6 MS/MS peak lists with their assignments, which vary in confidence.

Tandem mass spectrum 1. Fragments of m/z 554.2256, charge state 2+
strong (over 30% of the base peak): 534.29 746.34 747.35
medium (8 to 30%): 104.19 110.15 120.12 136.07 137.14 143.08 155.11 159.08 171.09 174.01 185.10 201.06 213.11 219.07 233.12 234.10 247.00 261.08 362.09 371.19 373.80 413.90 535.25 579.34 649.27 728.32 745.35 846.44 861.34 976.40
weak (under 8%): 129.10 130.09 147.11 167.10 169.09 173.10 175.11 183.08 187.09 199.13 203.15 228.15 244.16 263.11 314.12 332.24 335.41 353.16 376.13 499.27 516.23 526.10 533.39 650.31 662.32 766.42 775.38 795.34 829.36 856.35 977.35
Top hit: MDDPDYWR(+10.01) (0.99)
Formula: C42[13C]6H64N8[15N]4O16S
Calculated monoisotopic mass: 1106.4367 Da
Bonds covered: 7 of 7
Neutral mass: 1106.437 Da
Fragment assignments: {"y5": 746.34, "y3": 534.29, "y5 isotope": 747.35, "y1": 185.10, "imm. Y": 136.07, "y4": 649.27, "y7": 976.40, "b2": 247.00, "y6": 861.34, "a2": 219.07, "y5++": 373.80, "imm. W": 159.08, "y3 isotope": 535.25, "b3": 362.09, "y5-H2O": 728.32, "y2": 371.19, "y2-H2O": 353.16, "y7 isotope": 977.35, "y4 isotope": 650.31, "y3-H2O": 516.23, "y1-H2O": 167.10}

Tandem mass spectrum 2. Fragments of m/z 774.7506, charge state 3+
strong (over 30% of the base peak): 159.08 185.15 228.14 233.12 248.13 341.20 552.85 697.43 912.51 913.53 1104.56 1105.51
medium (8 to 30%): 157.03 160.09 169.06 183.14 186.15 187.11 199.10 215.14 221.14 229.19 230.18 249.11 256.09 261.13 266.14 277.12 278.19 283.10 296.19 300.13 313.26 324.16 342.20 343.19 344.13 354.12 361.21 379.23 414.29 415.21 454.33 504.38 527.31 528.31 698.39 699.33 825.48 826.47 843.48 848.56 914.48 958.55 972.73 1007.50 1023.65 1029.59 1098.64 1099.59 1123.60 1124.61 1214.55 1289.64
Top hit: no confident match
Neutral mass: 2321.230 Da

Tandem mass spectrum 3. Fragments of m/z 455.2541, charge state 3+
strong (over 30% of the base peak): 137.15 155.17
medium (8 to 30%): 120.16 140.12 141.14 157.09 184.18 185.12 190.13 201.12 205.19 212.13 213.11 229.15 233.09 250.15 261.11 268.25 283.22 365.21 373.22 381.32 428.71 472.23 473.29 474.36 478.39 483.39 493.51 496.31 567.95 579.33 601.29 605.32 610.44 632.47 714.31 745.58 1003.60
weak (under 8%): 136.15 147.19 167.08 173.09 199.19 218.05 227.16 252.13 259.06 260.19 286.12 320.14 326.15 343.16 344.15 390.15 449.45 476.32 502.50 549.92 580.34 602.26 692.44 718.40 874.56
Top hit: QTMEELK(+8.01)DLLK(+8.01) (0.99)
Formula: C46[13C]12H102N10[15N]4O20S
Calculated monoisotopic mass: 1362.7400 Da
Bonds covered: 9 of 10
Neutral mass: 1362.740 Da
Fragment assignments: {"y1-H2O": 137.15, "y1": 155.17, "y8-H2O++": 493.51, "b5-H2O": 601.29, "y4": 496.31, "y5": 632.47, "y2": 268.25, "b8-H2O++": 483.39, "b2-H2O": 212.13, "b4-H2O": 472.23, "y4-H2O": 478.39, "y3": 381.32, "y6": 745.58, "y6++ or y9-H2O+++": 373.22, "b10++": 605.32, "y9++": 567.95, "y8": 1003.60, "b6-H2O": 714.31, "y7": 874.56, "b3-H2O": 343.16, "y8++": 502.50}

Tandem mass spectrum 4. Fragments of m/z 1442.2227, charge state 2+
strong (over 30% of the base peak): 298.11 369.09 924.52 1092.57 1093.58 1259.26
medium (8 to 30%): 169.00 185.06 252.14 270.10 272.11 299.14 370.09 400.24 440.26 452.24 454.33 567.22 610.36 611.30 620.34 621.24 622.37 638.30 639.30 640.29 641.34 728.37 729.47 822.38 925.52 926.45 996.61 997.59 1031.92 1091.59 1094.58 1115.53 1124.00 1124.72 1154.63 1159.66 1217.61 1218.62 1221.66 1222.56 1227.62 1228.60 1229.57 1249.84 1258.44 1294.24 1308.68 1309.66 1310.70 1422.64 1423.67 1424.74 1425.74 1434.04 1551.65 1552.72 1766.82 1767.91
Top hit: PAEAPTAPSPAQTLENSEPAPVSQLQSR(+10.01) (0.99)
Formula: C116[13C]6H197N31[15N]4O45
Calculated monoisotopic mass: 2882.4285 Da
Bonds covered: 17 of 27
Neutral mass: 2882.431 Da
Fragment assignments: {"y10": 1092.57, "y10 isotope": 1093.58, "y8": 924.52, "b4": 369.09, "b3": 298.11, "y6": 728.37, "y8 isotope": 925.52, "b7-H2O": 620.34, "y21++": 1124.00, "y2": 272.11, "y13": 1422.64, "b2": 169.00, "b7": 638.30, "y1": 185.06, "y11": 1221.66, "y6 isotope": 729.47, "b9": 822.38, "b4 isotope": 370.09, "b7-H2O isotope": 621.24, "y5": 641.34, "y12": 1308.68, "a7": 610.36, "y11 isotope": 1222.56, "a3": 270.10, "y14": 1551.65, "y3": 400.24, "b6": 567.22}

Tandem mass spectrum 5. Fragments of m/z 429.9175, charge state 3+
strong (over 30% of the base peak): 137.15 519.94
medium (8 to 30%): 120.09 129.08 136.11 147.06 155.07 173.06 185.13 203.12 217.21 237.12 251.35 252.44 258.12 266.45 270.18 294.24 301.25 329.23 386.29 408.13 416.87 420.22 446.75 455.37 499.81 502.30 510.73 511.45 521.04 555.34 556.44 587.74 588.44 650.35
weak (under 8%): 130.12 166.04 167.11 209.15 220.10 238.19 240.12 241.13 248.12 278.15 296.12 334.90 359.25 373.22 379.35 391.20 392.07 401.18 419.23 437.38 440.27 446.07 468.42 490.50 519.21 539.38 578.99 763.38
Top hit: LK(+8.01)EQLETSR(+10.01)R(+10.01) (0.99)
Formula: C34[13C]18H94N8[15N]10O18
Calculated monoisotopic mass: 1286.7301 Da
Bonds covered: 7 of 9
Neutral mass: 1286.731 Da
Fragment assignments: {"y8++": 519.94, "y9++": 587.74, "y7++": 455.37, "y1": 185.13, "b7-H2O++": 416.87, "y4++": 270.18, "y3-H2O": 420.22, "b3": 379.35, "y5++": 334.90, "y6++": 391.20, "y4": 539.38}

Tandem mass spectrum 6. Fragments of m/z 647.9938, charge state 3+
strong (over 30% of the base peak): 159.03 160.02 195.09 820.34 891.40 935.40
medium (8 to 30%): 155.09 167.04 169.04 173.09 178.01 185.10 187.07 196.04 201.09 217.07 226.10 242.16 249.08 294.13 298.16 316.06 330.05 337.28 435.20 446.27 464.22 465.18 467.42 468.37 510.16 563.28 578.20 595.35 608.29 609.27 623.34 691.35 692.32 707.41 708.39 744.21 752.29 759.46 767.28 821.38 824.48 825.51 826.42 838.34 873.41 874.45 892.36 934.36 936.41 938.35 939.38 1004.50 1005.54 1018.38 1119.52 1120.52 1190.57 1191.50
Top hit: GHVSELEADLAEQQHLR(+10.01) (0.99)
Formula: C75[13C]6H130N22[15N]4O29
Calculated monoisotopic mass: 1940.9580 Da
Bonds covered: 14 of 16
Neutral mass: 1940.960 Da
Fragment assignments: {"b2": 195.09, "y7": 891.40, "y6": 820.34, "b3": 294.13, "b9": 938.35, "y1": 185.10, "y5": 691.35, "y8": 1004.50, "y2": 298.16, "y7 isotope": 892.36, "b9 isotope": 939.38, "a2 or y1-H2O": 167.04, "y9": 1119.52, "y3": 435.20, "b7": 752.29, "y10": 1190.57, "y9 isotope": 1120.52, "y6 isotope": 821.38, "b6": 623.34, "y4": 563.28, "y7-H2O": 873.41, "y10 isotope": 1191.50, "b5": 510.16, "y5 isotope": 692.32, "y8 isotope": 1005.54, "y7++": 446.27}

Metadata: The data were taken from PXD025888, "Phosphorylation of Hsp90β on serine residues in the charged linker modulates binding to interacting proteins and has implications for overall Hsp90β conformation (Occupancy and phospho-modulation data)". Taxon: Homo sapiens. Hsp90β immunopurified, SDS-PAGE, trypsin/LysC digestion, SILAC heavy reference mixed 1:1; or miST digestion with TiO2 phosphopeptide enrichment. Orbitrap Fusion, nanoLC C18, PRM or DDA. Instrument for these spectra: Orbitrap Fusion. Fragments were measured at unit resolution, so match them within 0.5 m/z.